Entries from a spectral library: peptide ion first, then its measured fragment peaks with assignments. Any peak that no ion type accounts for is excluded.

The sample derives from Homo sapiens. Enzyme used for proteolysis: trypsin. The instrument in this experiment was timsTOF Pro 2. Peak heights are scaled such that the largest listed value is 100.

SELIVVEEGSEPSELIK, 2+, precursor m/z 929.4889
217.084	4	b2
330.165	31	b3
356.215	7	internal ELI
443.246	64	b4
524.299	6	b5-H2O
542.313	83	b5
641.382	49	b6
686.402	72	y6
770.429	36	b7
815.446	20	y7
899.475	50	b8
902.476	49	y8
956.493	33	b9
959.498	81	y9
1043.516	19	b10
1088.543	48	y10
1154.555	7	b11-H2O
1172.559	5	b11
1199.576	15	y11-H2O
1217.585	100	y11
1316.657	98	y12
1415.749	33	y13
1416.752	44	y13 isotope
1485.705	5	b14
1528.814	21	y14
Match confidence: 99%

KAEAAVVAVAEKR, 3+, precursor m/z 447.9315
252.143	4	y4++
303.211	7	y2
383.194	6	b4-NH3
400.215	9	b4
432.248	13	y3
471.253	39	b5
503.286	31	y4
542.327	25	a6
570.323	58	b6
584.329	6	b12++
602.356	71	y5
652.359	5	b7-NH3
656.363	12	y6-NH3
669.405	40	b7
673.401	100	y6
723.383	4	b8-NH3
740.430	32	b8
772.462	46	y7
871.526	17	y8
Match confidence: 99%